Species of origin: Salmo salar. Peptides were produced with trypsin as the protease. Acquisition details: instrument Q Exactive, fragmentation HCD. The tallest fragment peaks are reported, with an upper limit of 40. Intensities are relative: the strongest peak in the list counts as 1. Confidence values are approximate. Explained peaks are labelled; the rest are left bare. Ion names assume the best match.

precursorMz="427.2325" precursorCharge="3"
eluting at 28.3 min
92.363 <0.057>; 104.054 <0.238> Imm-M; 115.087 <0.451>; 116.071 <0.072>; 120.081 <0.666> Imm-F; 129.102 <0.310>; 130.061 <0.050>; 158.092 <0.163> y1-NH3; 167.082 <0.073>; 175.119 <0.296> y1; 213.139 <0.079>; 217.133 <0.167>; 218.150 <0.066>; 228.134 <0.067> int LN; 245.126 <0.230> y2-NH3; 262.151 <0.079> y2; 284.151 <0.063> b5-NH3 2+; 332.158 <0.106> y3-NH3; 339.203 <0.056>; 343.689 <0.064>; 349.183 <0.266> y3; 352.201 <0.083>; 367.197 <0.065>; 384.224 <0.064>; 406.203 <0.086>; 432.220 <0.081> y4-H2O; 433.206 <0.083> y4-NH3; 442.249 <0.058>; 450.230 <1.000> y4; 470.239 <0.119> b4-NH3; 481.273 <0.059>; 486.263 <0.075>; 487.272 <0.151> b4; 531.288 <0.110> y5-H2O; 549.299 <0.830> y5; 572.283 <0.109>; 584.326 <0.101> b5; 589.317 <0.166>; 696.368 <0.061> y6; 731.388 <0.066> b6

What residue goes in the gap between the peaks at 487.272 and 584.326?
Gap: 97.054 | Match: proline (P) | Residue mass: 97.053

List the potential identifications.
MKLNPFVTSSR
Posterior probability: 98%

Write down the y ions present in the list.
y1, y2, y3, y4, y5 and y6.

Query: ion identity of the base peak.
The peak at m/z 450.230 comes from y4, that is, the last 4 residues (TSSR), charge 1+.

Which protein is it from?
60S ribosomal protein L26 (RL26, B5XBQ2), residues 1 to 11.

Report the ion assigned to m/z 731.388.
Peak at m/z 731.388, assigned b6: the first 6 residues (MKLNPF), charge 1+.